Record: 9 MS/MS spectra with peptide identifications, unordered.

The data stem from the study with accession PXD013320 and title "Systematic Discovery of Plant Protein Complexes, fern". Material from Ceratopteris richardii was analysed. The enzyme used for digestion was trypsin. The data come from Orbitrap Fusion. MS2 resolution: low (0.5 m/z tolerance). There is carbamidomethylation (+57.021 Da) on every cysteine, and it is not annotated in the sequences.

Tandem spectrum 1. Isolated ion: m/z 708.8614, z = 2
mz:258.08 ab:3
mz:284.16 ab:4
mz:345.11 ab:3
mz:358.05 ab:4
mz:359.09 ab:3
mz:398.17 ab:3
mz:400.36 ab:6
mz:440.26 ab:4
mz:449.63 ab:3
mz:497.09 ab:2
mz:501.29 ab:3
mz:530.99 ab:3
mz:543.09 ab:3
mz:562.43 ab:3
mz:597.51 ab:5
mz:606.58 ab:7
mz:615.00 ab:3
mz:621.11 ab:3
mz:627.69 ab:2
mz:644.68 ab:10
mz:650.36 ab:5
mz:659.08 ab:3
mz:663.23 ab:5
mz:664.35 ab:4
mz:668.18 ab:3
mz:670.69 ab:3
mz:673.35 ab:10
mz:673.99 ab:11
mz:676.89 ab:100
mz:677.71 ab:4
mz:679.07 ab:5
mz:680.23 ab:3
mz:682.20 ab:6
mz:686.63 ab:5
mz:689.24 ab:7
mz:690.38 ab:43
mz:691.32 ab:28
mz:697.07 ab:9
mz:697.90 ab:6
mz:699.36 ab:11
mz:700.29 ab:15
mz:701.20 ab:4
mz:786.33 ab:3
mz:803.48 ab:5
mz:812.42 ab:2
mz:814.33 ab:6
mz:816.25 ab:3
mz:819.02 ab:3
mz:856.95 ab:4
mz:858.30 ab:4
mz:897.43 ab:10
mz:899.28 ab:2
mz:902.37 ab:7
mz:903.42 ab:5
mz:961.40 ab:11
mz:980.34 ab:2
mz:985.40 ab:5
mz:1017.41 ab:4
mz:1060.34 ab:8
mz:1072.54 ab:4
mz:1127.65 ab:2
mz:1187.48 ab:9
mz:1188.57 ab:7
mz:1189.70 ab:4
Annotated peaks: 258.08 (b3+) | 400.36 (y3+) | 644.68 (y11++) | 803.48 (b8+) | 814.33 (y7+) | 902.37 (b9+) | 903.42 (b9+ isotope) | 961.40 (y8+) | 1017.41 (b10+) | 1060.34 (y9+)
Putative IDs:
- GAEVVM(+15.99)EAVDKPR, probability 90%
Precursor error: +0.3 ppm | Bond coverage: 8 of 12 | From protein: Inositol-1-monophosphatase (KP509_29G080800, A0A8T2RB10) | Residues: 83-95 | Protein's organism: Ceratopteris richardii | Neutral mass: 1415.708 Da

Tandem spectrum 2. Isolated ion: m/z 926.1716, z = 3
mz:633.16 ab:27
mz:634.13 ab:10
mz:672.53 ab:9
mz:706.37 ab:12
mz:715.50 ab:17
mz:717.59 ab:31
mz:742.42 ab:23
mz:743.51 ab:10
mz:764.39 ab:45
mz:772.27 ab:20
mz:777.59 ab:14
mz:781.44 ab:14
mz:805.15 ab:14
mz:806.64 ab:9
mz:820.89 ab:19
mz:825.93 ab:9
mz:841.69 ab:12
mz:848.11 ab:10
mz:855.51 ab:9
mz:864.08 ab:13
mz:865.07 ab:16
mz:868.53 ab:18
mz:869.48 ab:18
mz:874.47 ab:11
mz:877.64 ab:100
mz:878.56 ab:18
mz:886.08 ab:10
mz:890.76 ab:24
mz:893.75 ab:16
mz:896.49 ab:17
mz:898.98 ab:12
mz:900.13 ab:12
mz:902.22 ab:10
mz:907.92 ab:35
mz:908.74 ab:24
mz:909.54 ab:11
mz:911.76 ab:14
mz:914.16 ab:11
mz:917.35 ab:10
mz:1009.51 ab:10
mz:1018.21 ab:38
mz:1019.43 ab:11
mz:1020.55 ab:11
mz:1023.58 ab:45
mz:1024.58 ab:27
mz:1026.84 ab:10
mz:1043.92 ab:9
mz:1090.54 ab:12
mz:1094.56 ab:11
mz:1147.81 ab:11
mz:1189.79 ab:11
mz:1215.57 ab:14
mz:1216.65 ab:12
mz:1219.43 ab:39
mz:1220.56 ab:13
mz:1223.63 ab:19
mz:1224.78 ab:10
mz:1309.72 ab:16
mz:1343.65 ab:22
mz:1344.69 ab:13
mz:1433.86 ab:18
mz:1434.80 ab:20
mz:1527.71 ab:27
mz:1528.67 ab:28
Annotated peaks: 672.53 (b13++) | 717.59 (y13++) | 742.42 (y6+) | 743.51 (y6+ isotope) | 777.59 (b15++) | 781.44 (y14++) | 855.51 (y7+) | 877.64 (b17++) | 1018.21 (b20++) | 1023.58 (y9+) | 1024.58 (y9+ isotope) | 1094.56 (y10+ or y20++) | 1215.57 (b12+) | 1216.65 (b12+ isotope) | 1219.43 (y22++) | 1223.63 (y11+) | 1224.78 (y11+ isotope) | 1343.65 (b13+) | 1344.69 (b13+ isotope) | 1433.86 (y13+) | 1434.80 (y13+ isotope)
Putative IDs:
- VPAAHNPVTQTVQPIEAPAIPLDELR, probability 90%
Precursor error: +0.4 ppm | Bond coverage: 7 of 25 | From protein: Protein kinase domain-containing protein (KP509_29G081700, A0A8T2RA80) | Residues: 39-64 | Protein's organism: Ceratopteris richardii | Neutral mass: 2775.493 Da

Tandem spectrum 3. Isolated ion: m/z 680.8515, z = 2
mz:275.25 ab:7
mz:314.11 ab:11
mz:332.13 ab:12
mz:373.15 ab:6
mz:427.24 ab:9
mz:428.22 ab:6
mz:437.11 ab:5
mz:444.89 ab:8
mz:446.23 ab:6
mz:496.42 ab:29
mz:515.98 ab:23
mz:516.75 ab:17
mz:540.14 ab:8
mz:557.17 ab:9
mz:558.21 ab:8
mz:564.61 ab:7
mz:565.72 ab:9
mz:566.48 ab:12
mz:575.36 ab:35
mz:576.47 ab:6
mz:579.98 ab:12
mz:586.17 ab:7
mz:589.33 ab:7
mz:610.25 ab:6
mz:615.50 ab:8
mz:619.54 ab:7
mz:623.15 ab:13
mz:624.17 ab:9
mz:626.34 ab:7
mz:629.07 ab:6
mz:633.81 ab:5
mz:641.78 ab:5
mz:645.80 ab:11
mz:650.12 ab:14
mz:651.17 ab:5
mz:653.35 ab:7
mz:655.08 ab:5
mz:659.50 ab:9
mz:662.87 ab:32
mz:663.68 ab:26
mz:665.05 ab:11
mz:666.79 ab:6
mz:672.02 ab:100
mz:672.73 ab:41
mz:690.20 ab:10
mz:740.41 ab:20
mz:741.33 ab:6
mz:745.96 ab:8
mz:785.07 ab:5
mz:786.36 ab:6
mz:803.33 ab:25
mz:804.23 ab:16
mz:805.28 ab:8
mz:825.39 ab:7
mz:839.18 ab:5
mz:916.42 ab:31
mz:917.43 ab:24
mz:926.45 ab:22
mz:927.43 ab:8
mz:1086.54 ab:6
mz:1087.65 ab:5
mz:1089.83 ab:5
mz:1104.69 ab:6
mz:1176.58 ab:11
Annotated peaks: 275.25 (y2+) | 314.11 (b3-H2O+) | 332.13 (b3+) | 373.15 (y3-NH3+) | 427.24 (b4-H2O+) | 540.14 (b5-H2O+) | 565.72 (y11++) | 575.36 (y6+) | 576.47 (y6+ isotope) | 623.15 (y12++) | 653.35 (b6-H2O+) | 672.02 (p-H2O++) | 672.73 (p-NH3++) | 690.20 (y7+) | 803.33 (y8+) | 804.23 (y8+ isotope) | 825.39 (b8-H2O+) | 916.42 (y9+) | 1086.54 (b11+)
Putative IDs:
- DDTIILDGAGDKK, probability 99%
Precursor error: +0.2 ppm | Bond coverage: 8 of 12 | Neutral mass: 1359.688 Da

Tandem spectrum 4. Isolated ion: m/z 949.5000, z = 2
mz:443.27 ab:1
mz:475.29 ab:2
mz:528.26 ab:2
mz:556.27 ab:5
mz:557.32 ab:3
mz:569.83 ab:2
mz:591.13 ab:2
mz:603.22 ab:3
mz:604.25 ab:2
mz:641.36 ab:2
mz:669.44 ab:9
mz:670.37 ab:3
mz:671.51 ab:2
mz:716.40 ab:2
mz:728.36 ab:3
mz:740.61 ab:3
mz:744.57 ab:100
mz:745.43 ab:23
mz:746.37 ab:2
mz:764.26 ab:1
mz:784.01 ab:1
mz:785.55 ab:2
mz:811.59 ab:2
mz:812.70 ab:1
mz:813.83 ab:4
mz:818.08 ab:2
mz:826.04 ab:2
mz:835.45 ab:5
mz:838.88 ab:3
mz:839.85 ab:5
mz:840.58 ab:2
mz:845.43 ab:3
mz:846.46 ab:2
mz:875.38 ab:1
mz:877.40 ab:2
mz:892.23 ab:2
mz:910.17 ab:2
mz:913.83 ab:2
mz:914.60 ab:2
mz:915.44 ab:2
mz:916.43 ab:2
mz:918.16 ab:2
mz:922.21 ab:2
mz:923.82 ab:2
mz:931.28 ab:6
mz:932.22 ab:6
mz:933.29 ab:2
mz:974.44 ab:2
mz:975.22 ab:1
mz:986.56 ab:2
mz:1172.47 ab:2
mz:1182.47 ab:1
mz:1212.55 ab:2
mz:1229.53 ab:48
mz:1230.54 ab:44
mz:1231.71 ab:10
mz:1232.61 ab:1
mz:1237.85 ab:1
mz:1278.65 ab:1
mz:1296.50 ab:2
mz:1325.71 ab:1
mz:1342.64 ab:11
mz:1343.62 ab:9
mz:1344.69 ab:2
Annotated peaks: 556.27 (b5+) | 603.22 (y5+) | 641.36 (a6+) | 669.44 (b6+) | 670.37 (b6+ isotope) | 716.40 (y6+) | 728.36 (y13++) | 845.43 (y7+) | 974.44 (y8+) | 1229.53 (y11+) | 1230.54 (y11+ isotope) | 1342.64 (y12+) | 1343.62 (y12+ isotope)
Putative IDs:
- LDVDILPSAEEIQTAQR, probability 99%
Precursor error: +3.3 ppm | Bond coverage: 7 of 16 | From protein: Glucose/Sorbosone dehydrogenase domain-containing protein (KP509_27G037200, A0A8T2RI07) | Residues: 416-432 | Protein's organism: Ceratopteris richardii | Neutral mass: 1896.985 Da

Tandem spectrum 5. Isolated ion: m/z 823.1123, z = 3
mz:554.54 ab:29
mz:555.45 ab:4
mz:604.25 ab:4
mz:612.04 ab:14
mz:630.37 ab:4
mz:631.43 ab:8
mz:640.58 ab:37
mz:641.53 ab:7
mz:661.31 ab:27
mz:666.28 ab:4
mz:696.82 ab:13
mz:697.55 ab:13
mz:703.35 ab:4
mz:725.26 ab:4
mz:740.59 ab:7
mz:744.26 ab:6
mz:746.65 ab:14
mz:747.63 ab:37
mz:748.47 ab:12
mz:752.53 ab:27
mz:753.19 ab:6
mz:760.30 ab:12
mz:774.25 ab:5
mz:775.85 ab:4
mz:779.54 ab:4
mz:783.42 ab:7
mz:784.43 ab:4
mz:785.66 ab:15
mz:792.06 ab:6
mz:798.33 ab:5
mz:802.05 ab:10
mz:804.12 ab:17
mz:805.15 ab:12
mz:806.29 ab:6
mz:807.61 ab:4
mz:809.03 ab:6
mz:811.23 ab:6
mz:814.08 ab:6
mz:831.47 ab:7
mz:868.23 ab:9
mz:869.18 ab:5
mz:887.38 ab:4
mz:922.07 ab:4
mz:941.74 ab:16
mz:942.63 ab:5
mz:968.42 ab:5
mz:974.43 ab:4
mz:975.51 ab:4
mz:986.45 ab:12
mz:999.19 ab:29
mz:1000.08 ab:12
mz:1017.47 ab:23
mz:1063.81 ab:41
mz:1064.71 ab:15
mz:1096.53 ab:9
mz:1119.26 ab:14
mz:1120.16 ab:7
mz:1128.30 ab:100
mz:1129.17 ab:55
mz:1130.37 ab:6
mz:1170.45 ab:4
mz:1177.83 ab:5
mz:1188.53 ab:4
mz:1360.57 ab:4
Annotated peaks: 554.54 (y10++) | 612.04 (y11++) | 640.58 (y12++) | 696.82 (y13++) | 747.63 (y14++) | 752.53 (y20+++) | 783.42 (y7+) | 784.43 (y7+ isotope) | 785.66 (y21+++) | 804.12 (y15++) | 868.23 (y16++) | 941.74 (y17++) | 974.43 (b8+) | 999.19 (y18++) | 1063.81 (y19++) | 1119.26 (y20-H2O++) | 1128.30 (y20++) | 1177.83 (y21++) | 1188.53 (b10+) | 1360.57 (b12+)
Putative IDs:
- IVEEDM(+15.99)QLTLGDPARPLLVSVR, probability 99%
Precursor error: -0.1 ppm | Bond coverage: 13 of 21 | From protein: Pyruvate, phosphate dikinase (KP509_21G000900, A0A8T2S8S2) | Residues: 157-178 | Protein's organism: Ceratopteris richardii | Neutral mass: 2466.315 Da

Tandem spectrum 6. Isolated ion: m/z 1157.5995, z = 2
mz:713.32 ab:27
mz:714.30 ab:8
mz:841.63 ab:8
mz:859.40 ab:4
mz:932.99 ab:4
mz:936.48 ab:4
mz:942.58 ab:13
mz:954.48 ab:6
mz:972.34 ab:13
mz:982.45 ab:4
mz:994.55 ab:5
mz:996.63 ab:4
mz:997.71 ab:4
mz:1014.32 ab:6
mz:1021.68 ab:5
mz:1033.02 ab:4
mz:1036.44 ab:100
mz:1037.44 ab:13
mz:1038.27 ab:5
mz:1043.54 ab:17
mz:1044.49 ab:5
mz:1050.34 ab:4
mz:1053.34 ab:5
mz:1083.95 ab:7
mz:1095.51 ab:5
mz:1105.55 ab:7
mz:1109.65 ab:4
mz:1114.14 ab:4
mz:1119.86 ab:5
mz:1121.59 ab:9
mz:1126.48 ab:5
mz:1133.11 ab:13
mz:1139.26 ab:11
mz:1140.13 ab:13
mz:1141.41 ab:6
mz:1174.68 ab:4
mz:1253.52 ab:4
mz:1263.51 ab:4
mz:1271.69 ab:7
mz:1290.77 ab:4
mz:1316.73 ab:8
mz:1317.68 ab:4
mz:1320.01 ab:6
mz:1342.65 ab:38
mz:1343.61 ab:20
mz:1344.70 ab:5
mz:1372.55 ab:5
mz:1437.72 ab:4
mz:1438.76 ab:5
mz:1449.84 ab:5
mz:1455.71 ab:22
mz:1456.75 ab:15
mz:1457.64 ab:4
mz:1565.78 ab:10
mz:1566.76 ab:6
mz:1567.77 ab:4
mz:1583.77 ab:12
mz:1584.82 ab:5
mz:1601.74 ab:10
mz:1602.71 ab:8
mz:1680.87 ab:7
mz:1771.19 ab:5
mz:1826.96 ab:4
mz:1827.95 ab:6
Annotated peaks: 713.32 (y6+) | 714.30 (y6+ isotope) | 859.40 (b9+) | 942.58 (y8+) | 954.48 (b10-H2O+) | 972.34 (b10+) | 1043.54 (y9+) | 1044.49 (y9+ isotope) | 1141.41 (b11-NH3+) | 1253.52 (b12-H2O+) | 1271.69 (b12+) | 1342.65 (y11+) | 1343.61 (y11+ isotope) | 1372.55 (b13+) | 1437.72 (y12-H2O+) | 1438.76 (y12-NH3+) | 1455.71 (y12+ or b14-H2O+) | 1583.77 (b15-H2O+) | 1601.74 (b15+) | 1602.71 (b15+ isotope) | 1680.87 (b16-H2O+)
Putative IDs:
- TADQGADTVIWLTTQPNELLK, probability 90%
Precursor error: -0.3 ppm | Bond coverage: 5 of 20 | From protein: Dehydrogenase/reductase SDR family member 12 (KP509_08G069900, A0A8T2UB14) | Residues: 281-301 | Protein's organism: Ceratopteris richardii | Neutral mass: 2313.184 Da

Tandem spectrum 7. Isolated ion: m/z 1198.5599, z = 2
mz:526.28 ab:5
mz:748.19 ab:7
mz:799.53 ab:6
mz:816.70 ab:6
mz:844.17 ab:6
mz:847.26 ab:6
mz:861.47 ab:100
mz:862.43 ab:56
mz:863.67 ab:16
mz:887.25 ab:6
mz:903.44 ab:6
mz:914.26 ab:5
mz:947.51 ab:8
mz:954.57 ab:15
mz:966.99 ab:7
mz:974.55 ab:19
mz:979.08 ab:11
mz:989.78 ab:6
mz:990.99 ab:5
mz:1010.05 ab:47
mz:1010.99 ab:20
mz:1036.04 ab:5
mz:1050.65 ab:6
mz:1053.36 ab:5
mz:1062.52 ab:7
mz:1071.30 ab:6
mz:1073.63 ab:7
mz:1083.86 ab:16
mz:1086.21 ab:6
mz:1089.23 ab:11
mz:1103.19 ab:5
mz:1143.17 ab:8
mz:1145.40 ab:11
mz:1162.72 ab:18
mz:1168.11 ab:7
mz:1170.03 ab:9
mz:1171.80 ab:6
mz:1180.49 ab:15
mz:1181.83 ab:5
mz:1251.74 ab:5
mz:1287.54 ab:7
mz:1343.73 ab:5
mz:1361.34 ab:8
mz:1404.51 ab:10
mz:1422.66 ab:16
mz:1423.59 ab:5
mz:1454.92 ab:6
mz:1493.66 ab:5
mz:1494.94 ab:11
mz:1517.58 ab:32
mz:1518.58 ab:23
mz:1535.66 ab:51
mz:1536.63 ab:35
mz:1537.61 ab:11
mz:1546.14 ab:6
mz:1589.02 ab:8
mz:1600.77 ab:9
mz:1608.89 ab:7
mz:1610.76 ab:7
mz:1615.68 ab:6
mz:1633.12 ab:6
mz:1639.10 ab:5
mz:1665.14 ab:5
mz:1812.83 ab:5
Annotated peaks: 861.47 (y9+) | 862.43 (y9+ isotope) | 903.44 (b8+) | 974.55 (y10+) | 1010.05 (y20++) | 1073.63 (y11+) | 1083.86 (y21++) | 1089.23 (b10-H2O+) | 1404.51 (b13-H2O+) | 1422.66 (b13+) | 1423.59 (b13+ isotope) | 1493.66 (y15+) | 1517.58 (b14-H2O+) | 1518.58 (b14-H2O+ isotope) | 1535.66 (b14+) | 1536.63 (b14+ isotope) | 1608.89 (y16+) | 1615.68 (b15-NH3+)
Putative IDs:
- DDFPQANDFGSEVIPGATSIGMK, probability 90%
Precursor error: +2.1 ppm | Bond coverage: 7 of 22 | Neutral mass: 2395.105 Da

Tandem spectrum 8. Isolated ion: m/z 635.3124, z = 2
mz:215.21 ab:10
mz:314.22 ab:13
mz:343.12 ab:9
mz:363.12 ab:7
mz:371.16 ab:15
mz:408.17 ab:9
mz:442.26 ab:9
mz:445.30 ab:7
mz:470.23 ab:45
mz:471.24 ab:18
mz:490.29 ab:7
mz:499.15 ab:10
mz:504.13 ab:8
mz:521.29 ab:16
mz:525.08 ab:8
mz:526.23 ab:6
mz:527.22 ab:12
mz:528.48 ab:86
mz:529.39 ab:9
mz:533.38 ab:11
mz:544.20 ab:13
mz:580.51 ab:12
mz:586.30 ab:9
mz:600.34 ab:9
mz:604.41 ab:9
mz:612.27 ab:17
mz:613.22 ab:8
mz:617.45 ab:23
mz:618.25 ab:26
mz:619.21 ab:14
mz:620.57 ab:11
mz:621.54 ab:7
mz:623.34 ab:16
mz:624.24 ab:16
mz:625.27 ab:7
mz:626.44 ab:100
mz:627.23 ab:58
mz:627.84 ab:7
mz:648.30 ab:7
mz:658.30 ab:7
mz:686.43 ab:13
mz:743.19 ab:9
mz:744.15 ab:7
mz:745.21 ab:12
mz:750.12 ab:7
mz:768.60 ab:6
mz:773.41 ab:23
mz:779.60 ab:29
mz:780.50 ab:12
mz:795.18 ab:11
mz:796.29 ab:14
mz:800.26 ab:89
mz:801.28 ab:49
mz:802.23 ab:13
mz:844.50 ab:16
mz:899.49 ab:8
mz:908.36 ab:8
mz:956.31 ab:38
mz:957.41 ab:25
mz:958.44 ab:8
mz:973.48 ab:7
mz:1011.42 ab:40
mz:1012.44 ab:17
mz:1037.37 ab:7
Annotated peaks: 215.21 (b2+) | 314.22 (b3+) | 343.12 (a4+) | 363.12 (y6-H2O++) | 371.16 (b4+) | 442.26 (a5+) | 470.23 (b5+) | 471.24 (b5+ isotope) | 527.22 (b6+) | 528.48 (y10++) | 612.27 (y5+) | 613.22 (y5+ isotope) | 626.44 (p-H2O++) | 658.30 (b7+) | 743.19 (y6+) | 745.21 (b8+) | 800.26 (y7+) | 801.28 (y7+ isotope) | 899.49 (y8+) | 908.36 (b9+) | 956.31 (y9+) | 957.41 (y9+ isotope) | 1037.37 (y10-H2O+)
Putative IDs:
- DVVGVGMSYQSK, probability 99%
Precursor error: +2.5 ppm | Bond coverage: 8 of 11 | From protein: ribose-5-phosphate isomerase (KP509_19G031100, A0A8T2SIX5) | Residues: 116-127 | Protein's organism: Ceratopteris richardii | Neutral mass: 1268.610 Da

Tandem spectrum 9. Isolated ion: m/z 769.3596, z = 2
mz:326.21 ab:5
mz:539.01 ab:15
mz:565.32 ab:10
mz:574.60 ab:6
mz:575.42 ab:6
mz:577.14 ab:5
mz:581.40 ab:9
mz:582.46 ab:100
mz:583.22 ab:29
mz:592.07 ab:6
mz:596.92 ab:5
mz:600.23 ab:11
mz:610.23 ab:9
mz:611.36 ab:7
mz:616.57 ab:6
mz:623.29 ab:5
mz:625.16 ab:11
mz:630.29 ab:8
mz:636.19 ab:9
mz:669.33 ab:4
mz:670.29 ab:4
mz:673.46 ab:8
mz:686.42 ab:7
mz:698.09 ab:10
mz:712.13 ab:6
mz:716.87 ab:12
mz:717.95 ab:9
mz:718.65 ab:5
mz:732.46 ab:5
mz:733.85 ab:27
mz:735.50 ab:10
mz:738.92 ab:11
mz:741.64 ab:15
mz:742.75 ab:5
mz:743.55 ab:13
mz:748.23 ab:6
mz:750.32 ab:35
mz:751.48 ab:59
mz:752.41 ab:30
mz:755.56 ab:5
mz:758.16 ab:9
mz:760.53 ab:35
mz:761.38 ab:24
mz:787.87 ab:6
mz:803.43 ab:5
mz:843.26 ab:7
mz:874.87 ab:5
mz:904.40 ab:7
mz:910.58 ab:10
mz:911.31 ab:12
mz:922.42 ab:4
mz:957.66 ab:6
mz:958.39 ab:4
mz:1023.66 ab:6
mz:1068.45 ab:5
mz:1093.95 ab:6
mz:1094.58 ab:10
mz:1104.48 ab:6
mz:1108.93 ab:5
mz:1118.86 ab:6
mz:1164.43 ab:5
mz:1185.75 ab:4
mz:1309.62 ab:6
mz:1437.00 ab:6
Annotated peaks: 326.21 (b3-NH3+) | 539.01 (y10-H2O++ or y5+) | 600.23 (a6+) | 610.23 (y6+ or b6-H2O+) | 748.23 (b7-NH3+) | 760.53 (p-H2O++) | 910.58 (y8+) | 911.31 (b8-NH3+) | 1023.66 (y9+) | 1068.45 (b10-H2O+) | 1094.58 (y10+) | 1309.62 (y12+)
Putative IDs:
- NNNTALHYASGYGR, probability 99%
Precursor error: -1.5 ppm | Bond coverage: 4 of 13 | Neutral mass: 1536.705 Da